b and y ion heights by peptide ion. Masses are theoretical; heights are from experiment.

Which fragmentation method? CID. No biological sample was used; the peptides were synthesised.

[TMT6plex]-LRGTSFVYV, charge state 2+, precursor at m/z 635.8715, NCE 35
mass:281.150, rel:100, ion:y2+
mass:343.254, rel:350, ion:b1+
mass:372.732, rel:30, ion:b5++
mass:446.266, rel:140, ion:b6++
mass:464.748, rel:20, ion:y8++
mass:495.800, rel:500, ion:b7++
mass:499.355, rel:20, ion:b2+
mass:577.332, rel:1000, ion:b8++
mass:614.318, rel:80, ion:y5+
mass:891.525, rel:70, ion:b6+
mass:928.489, rel:30, ion:y8+
mass:990.593, rel:290, ion:b7+
mass:1153.657, rel:30, ion:b8+

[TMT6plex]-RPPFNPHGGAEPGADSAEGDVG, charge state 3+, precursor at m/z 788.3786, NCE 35
mass:421.248, rel:19, ion:b5++
mass:538.304, rel:115, ion:b7++
mass:566.814, rel:38, ion:b8++
mass:595.325, rel:19, ion:b9++
mass:630.844, rel:96, ion:b10++
mass:695.365, rel:1000, ion:b11++
mass:743.891, rel:38, ion:b12++
mass:772.402, rel:38, ion:b13++
mass:807.921, rel:96, ion:b14++
mass:865.434, rel:269, ion:b15++
mass:908.950, rel:58, ion:b16++
mass:944.469, rel:135, ion:b17++
mass:974.406, rel:173, ion:y11+
mass:1008.990, rel:96, ion:b18++
mass:1037.501, rel:38, ion:b19++
mass:1095.014, rel:269, ion:b20++

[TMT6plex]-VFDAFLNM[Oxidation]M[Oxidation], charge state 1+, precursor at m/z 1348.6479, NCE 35
mass:427.132, rel:20, ion:y3+
mass:476.307, rel:70, ion:b2+
mass:540.216, rel:20, ion:y4+
mass:591.334, rel:870, ion:b3+
mass:662.371, rel:330, ion:b4+
mass:687.284, rel:30, ion:y5+
mass:758.321, rel:30, ion:y6+
mass:809.440, rel:740, ion:b5+
mass:873.348, rel:20, ion:y7+
mass:922.524, rel:960, ion:b6+
mass:1020.417, rel:80, ion:y8+
mass:1036.567, rel:790, ion:b7+
mass:1183.602, rel:1000, ion:b8+

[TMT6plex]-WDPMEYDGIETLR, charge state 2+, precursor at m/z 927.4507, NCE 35
mass:389.251, rel:40, ion:y3+
mass:416.250, rel:100, ion:b1+
mass:518.293, rel:20, ion:y4+
mass:531.276, rel:780, ion:b2+
mass:631.377, rel:10, ion:y5+
mass:688.399, rel:680, ion:y6+
mass:759.370, rel:40, ion:b4+
mass:803.426, rel:30, ion:y7+
mass:888.412, rel:130, ion:b5+
mass:966.489, rel:110, ion:y8+
mass:1051.476, rel:40, ion:b6+
mass:1095.532, rel:30, ion:y9+
mass:1166.503, rel:460, ion:b7+
mass:1223.524, rel:50, ion:b8+
mass:1226.572, rel:20, ion:y10+
mass:1323.625, rel:1000, ion:y11+
mass:1336.608, rel:40, ion:b9+
mass:1438.652, rel:80, ion:y12+
mass:1465.651, rel:50, ion:b10+
mass:1566.698, rel:10, ion:b11+
mass:1679.782, rel:20, ion:b12+

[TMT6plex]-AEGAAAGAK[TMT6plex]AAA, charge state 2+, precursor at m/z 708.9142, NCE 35
mass:301.207, rel:80, ion:b1+
mass:359.226, rel:10, ion:y6++
mass:430.250, rel:190, ion:b2+
mass:487.271, rel:170, ion:b3+
mass:558.308, rel:620, ion:b4+
mass:593.353, rel:390, ion:b9++
mass:628.872, rel:800, ion:b10++
mass:629.346, rel:620, ion:b5+
mass:660.424, rel:680, ion:y5+
mass:664.390, rel:1000, ion:b11++
mass:700.383, rel:150, ion:b6+
mass:757.404, rel:80, ion:b7+
mass:788.483, rel:180, ion:y7+
mass:828.441, rel:10, ion:b8+
mass:859.520, rel:140, ion:y8+
mass:930.557, rel:60, ion:y9+
mass:987.578, rel:240, ion:y10+
mass:1116.621, rel:100, ion:y11+

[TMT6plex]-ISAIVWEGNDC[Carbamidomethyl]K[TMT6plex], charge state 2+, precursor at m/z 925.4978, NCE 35
mass:343.254, rel:333, ion:b1+
mass:376.276, rel:311, ion:y1+
mass:430.286, rel:222, ion:b2+
mass:501.323, rel:622, ion:b3+
mass:536.306, rel:1000, ion:y2+
mass:614.407, rel:889, ion:b4+
mass:618.798, rel:22, ion:y8++
mass:651.333, rel:133, ion:y3+
mass:675.340, rel:89, ion:y9++
mass:713.476, rel:867, ion:b5+
mass:754.374, rel:44, ion:y11++
mass:765.376, rel:89, ion:y4+
mass:822.398, rel:867, ion:y5+
mass:899.555, rel:311, ion:b6+
mass:951.440, rel:333, ion:y6+
mass:1028.598, rel:467, ion:b7+
mass:1085.619, rel:89, ion:b8+
mass:1137.520, rel:978, ion:y7+
mass:1199.662, rel:67, ion:b9+
mass:1236.588, rel:645, ion:y8+
mass:1314.689, rel:645, ion:b10+
mass:1349.672, rel:178, ion:y9+
mass:1420.709, rel:89, ion:y10+
mass:1474.720, rel:89, ion:b11+
mass:1507.741, rel:289, ion:y11+

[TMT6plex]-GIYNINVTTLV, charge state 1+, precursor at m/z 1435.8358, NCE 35
mass:563.339, rel:72, ion:b3+
mass:677.382, rel:361, ion:b4+
mass:790.466, rel:443, ion:b5+
mass:904.509, rel:680, ion:b6+
mass:1003.577, rel:1000, ion:b7+
mass:1104.625, rel:567, ion:b8+
mass:1205.673, rel:577, ion:b9+
mass:1318.757, rel:835, ion:b10+

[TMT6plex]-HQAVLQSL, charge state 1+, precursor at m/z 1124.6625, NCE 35
mass:367.229, rel:90, ion:b1+
mass:495.288, rel:260, ion:b2+
mass:566.325, rel:430, ion:b3+
mass:665.393, rel:780, ion:b4+
mass:758.441, rel:20, ion:y7+
mass:778.477, rel:670, ion:b5+
mass:906.536, rel:1000, ion:b6+
mass:993.568, rel:280, ion:b7+

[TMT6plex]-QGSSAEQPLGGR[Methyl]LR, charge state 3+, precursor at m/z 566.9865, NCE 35
mass:175.119, rel:80, ion:y1+
mass:229.664, rel:10, ion:y3++
mass:258.174, rel:30, ion:y4++
mass:286.685, rel:50, ion:y5++
mass:288.203, rel:60, ion:y2+
mass:343.227, rel:20, ion:y6++
mass:358.229, rel:120, ion:b1+
mass:391.753, rel:610, ion:y7++
mass:415.250, rel:40, ion:b2+
mass:455.783, rel:1000, ion:y8++
mass:458.320, rel:20, ion:y3+
mass:502.282, rel:110, ion:b3+
mass:515.341, rel:60, ion:y4+
mass:520.304, rel:50, ion:y9++
mass:555.823, rel:280, ion:y10++
mass:572.363, rel:100, ion:y5+
mass:589.314, rel:250, ion:b4+
mass:599.339, rel:60, ion:y11++
mass:642.855, rel:70, ion:y12++
mass:660.351, rel:490, ion:b5+
mass:671.365, rel:410, ion:y13++
mass:685.447, rel:100, ion:y6+
mass:706.378, rel:340, ion:b12++
mass:762.920, rel:170, ion:b13++
mass:782.500, rel:310, ion:y7+
mass:789.394, rel:980, ion:b6+
mass:910.558, rel:20, ion:y8+
mass:917.453, rel:410, ion:b7+

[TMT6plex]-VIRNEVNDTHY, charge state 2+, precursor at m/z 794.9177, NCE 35
mass:319.140, rel:80, ion:y2+
mass:329.239, rel:30, ion:b1+
mass:420.188, rel:140, ion:y3+
mass:421.258, rel:40, ion:b5++
mass:442.323, rel:20, ion:b2+
mass:527.814, rel:30, ion:b7++
mass:535.215, rel:20, ion:y4+
mass:585.327, rel:550, ion:b8++
mass:598.424, rel:30, ion:b3+
mass:630.802, rel:10, ion:y10++
mass:635.851, rel:200, ion:b9++
mass:649.258, rel:50, ion:y5+
mass:704.381, rel:1000, ion:b10++
mass:712.467, rel:20, ion:b4+
mass:748.326, rel:60, ion:y6+
mass:841.509, rel:100, ion:b5+
mass:877.369, rel:10, ion:y7+
mass:940.578, rel:80, ion:b6+
mass:991.412, rel:20, ion:y8+
mass:1054.621, rel:60, ion:b7+
mass:1147.513, rel:10, ion:y9+
mass:1169.648, rel:450, ion:b8+
mass:1260.597, rel:40, ion:y10+
mass:1270.695, rel:190, ion:b9+